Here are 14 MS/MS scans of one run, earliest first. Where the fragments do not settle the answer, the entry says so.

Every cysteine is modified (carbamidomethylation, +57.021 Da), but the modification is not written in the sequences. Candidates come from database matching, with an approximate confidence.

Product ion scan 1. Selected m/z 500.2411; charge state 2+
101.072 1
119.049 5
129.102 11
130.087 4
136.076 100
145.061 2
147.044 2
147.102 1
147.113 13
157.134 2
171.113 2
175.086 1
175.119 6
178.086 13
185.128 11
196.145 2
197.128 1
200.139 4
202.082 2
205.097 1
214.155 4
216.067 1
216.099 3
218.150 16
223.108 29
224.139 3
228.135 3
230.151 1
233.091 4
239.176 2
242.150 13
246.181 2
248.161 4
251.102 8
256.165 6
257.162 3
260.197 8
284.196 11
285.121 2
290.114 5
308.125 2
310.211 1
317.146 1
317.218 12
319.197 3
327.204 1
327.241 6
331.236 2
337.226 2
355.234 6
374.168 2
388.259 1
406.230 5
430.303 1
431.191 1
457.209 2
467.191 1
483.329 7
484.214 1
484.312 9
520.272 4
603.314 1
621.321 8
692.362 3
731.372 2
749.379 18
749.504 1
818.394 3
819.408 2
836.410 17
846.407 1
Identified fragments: y1 +K 147.113; y2 +T 248.161; y6 749.379; y7 +S 836.410; b2 +YS 251.102; y1-H2O 129.102; y1-NH3 130.087; y2-H2O 230.151; y5-NH3 603.314; y6-H2O 731.372; y7-H2O 818.394; b2-H2O 233.091; a2 223.108; imm Y 136.076
Ranked matches:
- YSEESRTK - low
Precursor neutral mass: 998.468 Da

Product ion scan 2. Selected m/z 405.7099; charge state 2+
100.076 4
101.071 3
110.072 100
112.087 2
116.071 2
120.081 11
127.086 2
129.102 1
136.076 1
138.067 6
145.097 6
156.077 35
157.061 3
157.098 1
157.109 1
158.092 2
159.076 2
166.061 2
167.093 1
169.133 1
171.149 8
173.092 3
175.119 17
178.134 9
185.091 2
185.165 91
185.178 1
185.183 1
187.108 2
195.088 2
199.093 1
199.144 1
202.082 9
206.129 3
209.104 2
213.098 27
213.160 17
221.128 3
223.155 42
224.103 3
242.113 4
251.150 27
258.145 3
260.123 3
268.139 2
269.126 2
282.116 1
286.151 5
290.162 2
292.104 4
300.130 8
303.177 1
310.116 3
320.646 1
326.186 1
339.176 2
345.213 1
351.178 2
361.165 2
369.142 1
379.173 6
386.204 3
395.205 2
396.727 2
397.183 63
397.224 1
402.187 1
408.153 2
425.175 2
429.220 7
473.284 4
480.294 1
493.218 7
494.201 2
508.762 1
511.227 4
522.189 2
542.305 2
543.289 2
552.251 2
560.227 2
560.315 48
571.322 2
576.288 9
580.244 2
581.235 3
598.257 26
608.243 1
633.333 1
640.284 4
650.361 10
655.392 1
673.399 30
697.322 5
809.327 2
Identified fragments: no assignments
Ranked matches: no peptide assigned
Precursor neutral mass: 809.405 Da

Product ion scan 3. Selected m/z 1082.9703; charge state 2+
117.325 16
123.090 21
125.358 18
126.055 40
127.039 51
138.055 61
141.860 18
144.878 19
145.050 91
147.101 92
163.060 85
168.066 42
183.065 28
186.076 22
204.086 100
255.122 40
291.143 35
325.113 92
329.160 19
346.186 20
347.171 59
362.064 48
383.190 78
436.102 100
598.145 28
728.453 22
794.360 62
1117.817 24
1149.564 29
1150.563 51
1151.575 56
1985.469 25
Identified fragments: no assignments
Ranked matches: none found
Precursor neutral mass: 2163.926 Da

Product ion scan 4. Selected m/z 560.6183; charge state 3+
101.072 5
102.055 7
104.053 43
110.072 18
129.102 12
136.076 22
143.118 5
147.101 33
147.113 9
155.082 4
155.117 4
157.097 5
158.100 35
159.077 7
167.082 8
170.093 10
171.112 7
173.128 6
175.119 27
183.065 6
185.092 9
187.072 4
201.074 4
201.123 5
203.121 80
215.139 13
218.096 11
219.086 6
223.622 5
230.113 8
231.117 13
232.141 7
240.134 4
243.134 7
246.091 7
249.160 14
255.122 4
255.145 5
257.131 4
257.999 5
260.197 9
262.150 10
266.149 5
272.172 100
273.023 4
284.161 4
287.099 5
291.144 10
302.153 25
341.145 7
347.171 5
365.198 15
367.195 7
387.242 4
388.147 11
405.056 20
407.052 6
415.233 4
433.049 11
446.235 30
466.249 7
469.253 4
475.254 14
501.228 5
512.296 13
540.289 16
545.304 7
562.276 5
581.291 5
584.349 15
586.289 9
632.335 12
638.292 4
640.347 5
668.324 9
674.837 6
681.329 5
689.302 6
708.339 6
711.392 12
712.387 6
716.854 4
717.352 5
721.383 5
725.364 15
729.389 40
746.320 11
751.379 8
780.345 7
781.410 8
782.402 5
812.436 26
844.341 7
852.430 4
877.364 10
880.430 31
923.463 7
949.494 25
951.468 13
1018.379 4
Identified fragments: y1 +R 175.119; y2 +S 262.150; y4 +PS 446.235; y4++ 223.622; y5 +V 545.304; y6 +S 632.335; y7 +P 729.389; y7++ 365.198; b4 469.253; b5 +A 540.289; b8 +PGG 751.379; b9 +E 880.430; b10 +A 951.468; y12-NH3++ 562.276; a9 852.430; a10 923.463; internal PSV-H2O 266.149; internal PSV 284.161; internal PGGE 341.145; imm E 102.055
Ranked matches:
- RPTNAPGGEAPSVPSSR - fairly high
Calculated monoisotopic mass: 1678.8387 Da; Backbone bonds with an ion: 10 of 16; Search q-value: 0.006; Precursor neutral mass: 1678.833 Da
Probable co-eluting peptide: MVTGDNIHTAQHISR, 3+, precursor 560.62. Ions: b2 231.117; y4 512.296; y6 711.392; y7 812.436; y8 949.494

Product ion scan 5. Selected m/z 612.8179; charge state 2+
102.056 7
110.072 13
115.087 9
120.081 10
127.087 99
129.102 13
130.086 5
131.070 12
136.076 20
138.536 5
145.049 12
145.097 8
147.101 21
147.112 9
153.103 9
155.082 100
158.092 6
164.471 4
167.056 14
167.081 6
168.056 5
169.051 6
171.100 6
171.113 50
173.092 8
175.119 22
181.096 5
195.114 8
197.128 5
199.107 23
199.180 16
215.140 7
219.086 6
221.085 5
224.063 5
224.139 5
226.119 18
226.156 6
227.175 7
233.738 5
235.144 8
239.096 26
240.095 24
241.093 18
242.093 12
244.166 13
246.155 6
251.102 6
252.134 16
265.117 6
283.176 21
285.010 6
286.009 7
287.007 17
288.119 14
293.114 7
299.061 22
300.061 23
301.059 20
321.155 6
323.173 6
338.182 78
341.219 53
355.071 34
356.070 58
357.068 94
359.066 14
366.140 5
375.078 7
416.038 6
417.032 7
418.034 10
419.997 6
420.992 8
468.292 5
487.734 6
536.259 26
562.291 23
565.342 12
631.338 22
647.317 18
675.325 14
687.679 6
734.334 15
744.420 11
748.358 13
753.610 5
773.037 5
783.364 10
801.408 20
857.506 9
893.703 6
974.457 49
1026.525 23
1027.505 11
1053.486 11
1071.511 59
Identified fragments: y1 +K 147.112; y2 +P 244.166; y3 +P 341.219; y7 801.408; y9 +PQ 1026.525; y10++ +P 562.291; b2 +TP 199.107; y1-H2O 129.102; y1-NH3 130.086; y2-H2O 226.156; b2-H2O 181.096; a2 171.113; imm E 102.056; imm Y 136.076
Ranked matches:
- TPPQPAYEPPK - fairly high
Calculated monoisotopic mass: 1223.6186 Da; Backbone bonds with an ion: 6 of 10; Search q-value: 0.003; Precursor neutral mass: 1223.621 Da
Probable co-eluting peptide: GPPPETPPDYR, 2+, precursor 613.30. Ions: b2 155.082; y1 175.119; b3 252.134; y2 338.182; y5 647.317; y6 748.358; y8 974.457; y9 1071.511

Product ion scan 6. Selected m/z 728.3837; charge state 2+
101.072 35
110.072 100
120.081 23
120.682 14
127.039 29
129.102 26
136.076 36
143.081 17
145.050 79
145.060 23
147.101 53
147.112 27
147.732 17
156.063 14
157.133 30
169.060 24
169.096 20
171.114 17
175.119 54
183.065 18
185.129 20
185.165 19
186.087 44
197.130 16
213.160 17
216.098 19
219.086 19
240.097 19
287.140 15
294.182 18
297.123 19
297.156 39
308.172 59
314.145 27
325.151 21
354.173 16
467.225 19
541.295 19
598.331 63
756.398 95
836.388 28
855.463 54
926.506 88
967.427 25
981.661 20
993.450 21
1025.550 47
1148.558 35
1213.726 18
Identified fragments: y1 +R 175.119; y6 598.331; y8 +SA 756.398; y9 +V 855.463; y10 +A 926.506; b2 +GS 145.060; b3 +A 216.098; imm Q 101.072
Ranked matches:
- GSASQVAVSAPSPAAR - fairly high
Calculated monoisotopic mass: 1454.7478 Da; Backbone bonds with an ion: 7 of 15; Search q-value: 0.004; Precursor neutral mass: 1454.753 Da

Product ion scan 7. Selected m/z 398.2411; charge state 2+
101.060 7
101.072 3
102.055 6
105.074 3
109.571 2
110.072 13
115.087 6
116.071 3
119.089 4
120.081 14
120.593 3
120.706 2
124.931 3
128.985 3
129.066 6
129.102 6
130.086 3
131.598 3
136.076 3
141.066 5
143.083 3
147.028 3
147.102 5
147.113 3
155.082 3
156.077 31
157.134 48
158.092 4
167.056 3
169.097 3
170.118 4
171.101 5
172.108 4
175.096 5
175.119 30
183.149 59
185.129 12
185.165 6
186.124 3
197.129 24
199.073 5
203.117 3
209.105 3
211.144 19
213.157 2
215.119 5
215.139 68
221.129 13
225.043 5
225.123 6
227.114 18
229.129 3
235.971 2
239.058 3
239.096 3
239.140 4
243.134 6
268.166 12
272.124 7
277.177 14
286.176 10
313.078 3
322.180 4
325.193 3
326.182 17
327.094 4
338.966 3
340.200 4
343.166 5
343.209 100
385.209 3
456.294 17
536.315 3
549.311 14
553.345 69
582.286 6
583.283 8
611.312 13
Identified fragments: y1 +R 175.119; y3 +PA 343.209; y4 +L 456.294; y5 +P 553.345; y5++ 277.177; b2 +EL 243.134; y1-NH3 158.092; y2-NH3 229.129; y3-NH3 326.182; y5-NH3 536.315; b2-H2O 225.123; b3-H2O 322.180; a1 102.055; a2 215.139; internal PA 169.097; internal LP-CO 183.149; internal LP 211.144
Ranked matches:
- ELPLPAR - low
Precursor neutral mass: 794.468 Da

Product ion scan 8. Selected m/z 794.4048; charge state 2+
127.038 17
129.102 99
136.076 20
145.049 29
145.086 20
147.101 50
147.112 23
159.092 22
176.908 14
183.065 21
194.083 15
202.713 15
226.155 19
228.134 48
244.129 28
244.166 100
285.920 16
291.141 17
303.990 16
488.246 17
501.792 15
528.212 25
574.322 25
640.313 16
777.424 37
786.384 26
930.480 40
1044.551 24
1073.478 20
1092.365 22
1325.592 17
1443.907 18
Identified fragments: y1 +K 147.112; y2 +P 244.166; y5 +DSK 574.322; y9 930.480; b7 786.384; y1-H2O 129.102; y2-H2O 226.155; b4-NH3 528.212; b5-H2O 640.313; imm W 159.092
Ranked matches:
- WDDKIGALDDSKPK - fairly high
Calculated monoisotopic mass: 1586.7940 Da; Backbone bonds with an ion: 5 of 13; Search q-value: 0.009; Precursor neutral mass: 1586.795 Da

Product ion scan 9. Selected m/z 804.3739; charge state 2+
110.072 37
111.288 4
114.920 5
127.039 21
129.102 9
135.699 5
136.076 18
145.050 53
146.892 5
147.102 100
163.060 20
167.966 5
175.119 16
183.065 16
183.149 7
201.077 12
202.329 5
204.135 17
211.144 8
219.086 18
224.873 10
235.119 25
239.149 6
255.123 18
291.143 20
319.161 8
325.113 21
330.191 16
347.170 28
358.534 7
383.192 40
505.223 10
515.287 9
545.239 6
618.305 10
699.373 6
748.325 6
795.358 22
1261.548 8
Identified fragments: y2 +GK 204.135; y3 +D 319.161; y5 +GE 505.223; y6 +L 618.305; b2 +HP 235.119; y1-H2O 129.102; b3-H2O 330.191; parent-H2O++ 795.358; imm H 110.072; imm Y 136.076
Ranked matches:
- HPLYSYNDLGEDGK - fairly high
Calculated monoisotopic mass: 1606.7264 Da; Backbone bonds with an ion: 5 of 13; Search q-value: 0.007; Precursor neutral mass: 1606.733 Da

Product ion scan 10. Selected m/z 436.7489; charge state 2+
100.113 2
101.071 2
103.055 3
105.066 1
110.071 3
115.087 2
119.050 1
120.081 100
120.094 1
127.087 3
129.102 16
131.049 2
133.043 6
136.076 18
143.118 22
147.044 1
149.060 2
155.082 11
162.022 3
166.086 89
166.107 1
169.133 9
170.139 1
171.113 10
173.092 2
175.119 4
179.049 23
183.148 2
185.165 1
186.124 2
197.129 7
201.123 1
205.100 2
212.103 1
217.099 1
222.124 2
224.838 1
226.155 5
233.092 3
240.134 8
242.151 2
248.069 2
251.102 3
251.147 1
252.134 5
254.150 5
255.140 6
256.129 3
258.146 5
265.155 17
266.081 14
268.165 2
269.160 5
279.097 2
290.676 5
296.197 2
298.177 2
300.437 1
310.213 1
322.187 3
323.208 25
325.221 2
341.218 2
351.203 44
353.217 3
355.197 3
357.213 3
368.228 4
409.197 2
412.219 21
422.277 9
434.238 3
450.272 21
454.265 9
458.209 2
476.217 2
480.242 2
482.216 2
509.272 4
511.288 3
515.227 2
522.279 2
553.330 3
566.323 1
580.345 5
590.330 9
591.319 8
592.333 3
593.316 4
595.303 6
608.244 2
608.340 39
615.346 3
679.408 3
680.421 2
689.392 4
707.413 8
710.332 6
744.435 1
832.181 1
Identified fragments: no assignments
Ranked matches: no confident match
Precursor neutral mass: 871.483 Da

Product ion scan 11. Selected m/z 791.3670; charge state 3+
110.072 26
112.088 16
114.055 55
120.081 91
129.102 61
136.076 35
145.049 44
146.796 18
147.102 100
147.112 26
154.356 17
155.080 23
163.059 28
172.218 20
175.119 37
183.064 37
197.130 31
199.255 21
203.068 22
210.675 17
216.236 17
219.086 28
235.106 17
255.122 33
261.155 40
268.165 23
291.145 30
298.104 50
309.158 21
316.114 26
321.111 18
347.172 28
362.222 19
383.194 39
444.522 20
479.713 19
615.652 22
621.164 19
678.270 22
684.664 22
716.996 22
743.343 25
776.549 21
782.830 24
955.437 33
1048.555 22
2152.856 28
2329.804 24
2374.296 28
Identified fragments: no assignments
Ranked matches: unidentified
Precursor neutral mass: 2371.079 Da

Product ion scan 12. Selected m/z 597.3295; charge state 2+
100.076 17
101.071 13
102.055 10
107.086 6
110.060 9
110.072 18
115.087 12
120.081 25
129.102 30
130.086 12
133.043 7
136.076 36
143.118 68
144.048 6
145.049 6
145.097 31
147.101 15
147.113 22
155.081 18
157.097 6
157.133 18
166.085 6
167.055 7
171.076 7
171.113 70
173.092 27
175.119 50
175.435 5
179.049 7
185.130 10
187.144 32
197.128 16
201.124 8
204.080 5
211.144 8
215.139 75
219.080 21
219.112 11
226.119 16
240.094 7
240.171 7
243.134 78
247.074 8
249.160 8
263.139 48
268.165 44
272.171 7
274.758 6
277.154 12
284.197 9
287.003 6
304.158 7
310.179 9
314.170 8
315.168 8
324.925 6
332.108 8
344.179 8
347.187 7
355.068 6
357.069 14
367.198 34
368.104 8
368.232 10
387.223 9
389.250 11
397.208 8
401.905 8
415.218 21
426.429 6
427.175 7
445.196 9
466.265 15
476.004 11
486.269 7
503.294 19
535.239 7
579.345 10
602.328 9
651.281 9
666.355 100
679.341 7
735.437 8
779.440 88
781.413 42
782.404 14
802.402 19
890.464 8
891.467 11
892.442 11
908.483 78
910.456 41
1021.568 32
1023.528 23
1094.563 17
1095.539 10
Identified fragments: y1 +K 147.113; y2 +Y 310.179; y3 +G 367.198; y4 +V 466.265; y5 +L 579.345; y7 +SD 781.413; y8 +E 910.456; y9 +L 1023.528; y10 +A 1094.563; b2 +VA 171.113; b3 +L 284.197; y1-H2O 129.102; y1-NH3 130.086; y8-H2O 892.442; a2 143.118; internal ALE 314.170; internal ESD 332.108; internal LESD 445.196; imm E 102.055; imm Y 136.076
Ranked matches:
- VALESDLVGYK - fairly high
Calculated monoisotopic mass: 1192.6340 Da; Backbone bonds with an ion: 9 of 10; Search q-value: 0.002; Precursor neutral mass: 1192.644 Da
Probable co-eluting peptide: ATLEIYNTIR, 2+, precursor 597.33. Ions: b2 173.092; y1 175.119; y3 389.250; b4 415.218; y4 503.294; y5 666.355; y6 779.440; y7 908.483; y8 1021.568

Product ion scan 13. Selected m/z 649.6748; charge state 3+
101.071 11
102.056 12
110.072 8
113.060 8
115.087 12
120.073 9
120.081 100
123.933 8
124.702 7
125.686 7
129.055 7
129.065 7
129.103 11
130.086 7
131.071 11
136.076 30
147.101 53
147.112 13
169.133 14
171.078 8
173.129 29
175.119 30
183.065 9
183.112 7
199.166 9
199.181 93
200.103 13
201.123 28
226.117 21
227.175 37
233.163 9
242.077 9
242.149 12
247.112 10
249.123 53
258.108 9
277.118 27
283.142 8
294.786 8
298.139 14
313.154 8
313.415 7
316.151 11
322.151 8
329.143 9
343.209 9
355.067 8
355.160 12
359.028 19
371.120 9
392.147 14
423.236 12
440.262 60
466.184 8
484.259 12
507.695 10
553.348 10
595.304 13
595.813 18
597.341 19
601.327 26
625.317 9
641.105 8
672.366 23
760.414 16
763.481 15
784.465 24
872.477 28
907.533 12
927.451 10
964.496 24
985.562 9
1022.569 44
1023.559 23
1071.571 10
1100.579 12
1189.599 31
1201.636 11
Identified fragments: y1 +R 175.119; y4 +ATH 484.259; y5 +I 597.341; y6 +Y 760.414; y8 +GF 964.496; y10 +PQ 1189.599; y10++ 595.304; b2 +LL 227.175; a2 199.181; imm Q 101.071; imm H 110.072; imm F 120.081; imm Y 136.076
Ranked matches:
- LLSSTAANPQGFYIATHR - fairly high
Calculated monoisotopic mass: 1946.0010 Da; Backbone bonds with an ion: 7 of 17; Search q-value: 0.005; Precursor neutral mass: 1946.003 Da

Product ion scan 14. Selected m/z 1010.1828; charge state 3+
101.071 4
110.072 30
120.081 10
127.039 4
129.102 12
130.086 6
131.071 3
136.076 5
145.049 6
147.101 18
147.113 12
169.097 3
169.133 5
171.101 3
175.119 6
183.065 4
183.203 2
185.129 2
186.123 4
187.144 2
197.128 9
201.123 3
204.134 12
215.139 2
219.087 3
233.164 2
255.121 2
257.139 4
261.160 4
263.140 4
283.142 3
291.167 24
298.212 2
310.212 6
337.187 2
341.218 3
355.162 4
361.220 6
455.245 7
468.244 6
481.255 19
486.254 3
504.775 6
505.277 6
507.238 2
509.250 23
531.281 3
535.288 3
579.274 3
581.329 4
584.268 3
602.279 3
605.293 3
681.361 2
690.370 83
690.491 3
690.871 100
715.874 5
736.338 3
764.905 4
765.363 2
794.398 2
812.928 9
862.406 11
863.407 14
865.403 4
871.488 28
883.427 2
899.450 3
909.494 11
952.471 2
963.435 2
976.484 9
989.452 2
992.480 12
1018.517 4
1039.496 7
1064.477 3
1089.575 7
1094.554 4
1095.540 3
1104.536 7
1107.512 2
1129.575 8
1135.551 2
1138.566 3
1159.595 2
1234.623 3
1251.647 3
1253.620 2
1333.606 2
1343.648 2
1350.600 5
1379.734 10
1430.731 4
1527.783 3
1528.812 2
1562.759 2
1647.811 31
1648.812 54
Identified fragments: y1 +R 175.119; y5 605.293; y29++ 1430.731; b2 +PA 169.097; b11++ 535.288; y8-NH3 952.471; y9-NH3 1039.496; y10-H2O 1095.540; y12-H2O 1253.620; imm Q 101.071; imm H 110.072
Ranked matches:
- PASPSRTLSATTTAAAATTTGGSHARSQSQR - very low
- AVEYLM[Oxidation]TGIPANAGPPPPAAGGAPPAAAQAQR - very low
The evidence is split between these peptides.
Precursor neutral mass: 3027.527 Da

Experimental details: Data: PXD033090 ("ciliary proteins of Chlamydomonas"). The sample was taken from Chlamydomonas reinhardtii. Sample conditions: strain: 21gr (CC-1690, mt+); genotype: wild type; material: cilia. Proteolytic enzyme: trypsin. Spectra from Q Exactive HF, fragmentation method HCD.